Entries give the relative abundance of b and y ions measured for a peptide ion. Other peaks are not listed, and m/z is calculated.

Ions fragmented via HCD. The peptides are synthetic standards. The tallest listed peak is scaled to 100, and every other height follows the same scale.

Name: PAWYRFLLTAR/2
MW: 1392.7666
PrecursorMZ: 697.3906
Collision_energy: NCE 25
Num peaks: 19
169.0972 17 b2
175.1190 100 y1
246.1561 7 y2
347.2037 12 y3
355.1765 17 b3
438.7743 6 y7++
460.2878 6 y4
520.3060 12 y8++
524.2924 9 b8++
573.3719 9 y5
574.8162 18 b9++
648.8642 14 y10++
674.3409 19 b5
720.4403 35 y6
821.4093 7 b6
934.4934 9 b7
1047.5774 19 b8
1148.6251 14 b9
1219.6622 66 b10

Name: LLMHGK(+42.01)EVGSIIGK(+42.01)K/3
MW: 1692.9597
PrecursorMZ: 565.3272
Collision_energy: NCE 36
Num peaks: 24
147.1128 16 y1
227.1754 14 b2
244.1656 3 y4++
317.2183 34 y2
361.7045 6 b6++
374.2398 97 y3
426.2258 14 b7++
475.7600 1 b8++
487.3239 100 y4
495.2748 13 b4
552.2963 7 b5
600.4079 21 y5
668.8828 7 y12++
687.4399 21 y6
722.4018 38 b6
734.4030 3 y13++
744.4614 56 y7
843.5298 7 y8
851.4444 70 b7
950.5128 13 b8
972.5724 3 y9
1007.5342 10 b9
1094.5663 10 b10
1199.6995 4 y11

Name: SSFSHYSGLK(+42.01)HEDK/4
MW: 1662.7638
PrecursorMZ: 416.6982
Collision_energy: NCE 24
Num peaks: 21
147.1128 5 y1
175.0713 17 b2
262.1397 8 y2
264.6243 5 y4++
349.6770 5 y5++
391.1823 4 y3
419.2070 23 y10+++
434.7298 6 y7++
448.2177 32 y11+++
478.2458 14 y8++
497.2405 100 y12+++
526.2512 61 y13+++
528.2413 14 y4
559.7775 16 y9++
628.3069 20 y10++
671.8229 23 y11++
698.3468 8 y5
745.3572 2 y12++
868.4523 3 y7
955.4843 3 y8
1118.5476 3 y9

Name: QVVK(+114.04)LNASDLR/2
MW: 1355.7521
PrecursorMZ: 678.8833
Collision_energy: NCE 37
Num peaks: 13
175.1190 22 y1
228.1343 19 b2
288.2030 100 y2
327.2027 4 b3
403.2299 4 y3
490.2620 9 y4
515.7856 3 y8++
561.2991 18 y5
565.3198 2 y9++
675.3420 62 y6
788.4261 84 y7
1030.5640 40 y8
1129.6324 45 y9

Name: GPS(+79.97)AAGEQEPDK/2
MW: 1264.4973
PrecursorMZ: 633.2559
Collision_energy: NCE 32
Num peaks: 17
147.1128 9 y1
155.0815 15 b2
262.1397 7 y2
322.0799 18 b3
359.1925 72 y3
393.1170 5 b4
437.2010 6 y8++
464.1541 5 b5
488.2351 11 y4
604.7452 6 y11++
616.2937 14 y5
745.3363 11 y6
802.3577 100 y7
873.3948 66 y8
907.3193 2 b9
944.4319 26 y9
1111.4303 6 y10

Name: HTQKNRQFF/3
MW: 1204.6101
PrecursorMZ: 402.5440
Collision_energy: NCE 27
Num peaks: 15
166.0863 100 y1
239.1139 32 b2
313.1547 21 y2
367.1725 6 b3
383.2094 16 b6++
420.2298 8 y6++
447.2386 40 b7++
484.2591 8 y7++
495.2674 6 b4
520.7728 73 b8++
534.7829 36 y8++
597.3143 21 y4
609.3104 5 b5
711.3573 41 y5
839.4523 13 y6

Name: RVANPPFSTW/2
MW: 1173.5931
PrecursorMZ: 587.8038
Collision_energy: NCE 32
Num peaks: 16
205.0972 49 y1
269.6584 13 b5++
306.1448 33 y2
318.1848 11 b6++
327.2139 7 b3
391.7190 2 b7++
393.1768 2 y3
435.2350 2 b8++
441.2568 100 b4
485.7589 1 b9++
538.3096 10 b5
637.2980 4 y5
734.3508 32 y6
782.4308 51 b7
869.4628 35 b8
970.5105 39 b9

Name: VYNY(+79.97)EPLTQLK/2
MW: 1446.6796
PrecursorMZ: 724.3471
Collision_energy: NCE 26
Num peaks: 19
147.1128 8 y1
260.1969 9 y2
263.1390 35 b2
377.1819 14 b3
388.2554 8 y3
489.3031 22 y4
593.2812 44 y9++
602.3872 3 y5
620.2116 22 b4
674.8129 66 y10++
699.4399 95 y6
749.2542 16 b5
828.4825 40 y7
959.3911 4 b7
1060.4387 1 b8
1071.5122 45 y8
1185.5552 100 y9
1188.4973 3 b9
1348.6184 5 y10

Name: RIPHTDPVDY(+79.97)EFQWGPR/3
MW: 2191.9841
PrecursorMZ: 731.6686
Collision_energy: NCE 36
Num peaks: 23
175.1190 22 y1
252.6557 21 b4++
270.1924 22 b2
272.1717 11 y2
303.1795 5 b5++
329.1932 29 y3
360.6930 100 b6++
409.2194 25 b7++
504.3041 20 b4
515.2725 30 y4
516.2671 24 b9++
637.7819 4 b10++
643.3311 18 y5
702.3032 5 b11++
720.3787 76 b6
737.3135 9 y11++
790.3995 31 y6
916.4999 4 b8
919.4421 17 y7
1162.4717 22 y8
1277.4987 43 y9
1376.5671 6 y10
1473.6199 19 y11

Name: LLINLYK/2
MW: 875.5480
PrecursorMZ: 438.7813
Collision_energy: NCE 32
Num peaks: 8
147.1128 14 y1
227.1754 30 b2
310.1761 44 y2
423.2602 19 y3
454.3024 8 b4
537.3031 29 y4
650.3872 100 y5
763.4713 38 y6

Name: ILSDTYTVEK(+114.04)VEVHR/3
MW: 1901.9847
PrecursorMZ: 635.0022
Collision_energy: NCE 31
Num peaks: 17
175.1190 85 y1
227.1754 61 b2
312.1779 33 y2
411.2463 37 y3
540.2889 46 y4
555.3067 11 y8++
605.8306 24 y9++
639.3573 46 y5
687.3622 26 y10++
737.8860 20 y11++
795.3995 13 y12++
838.9155 100 y13++
881.4952 44 y6
895.4576 30 y14++
1010.5378 66 y7
1109.6062 28 y8
1210.6538 39 y9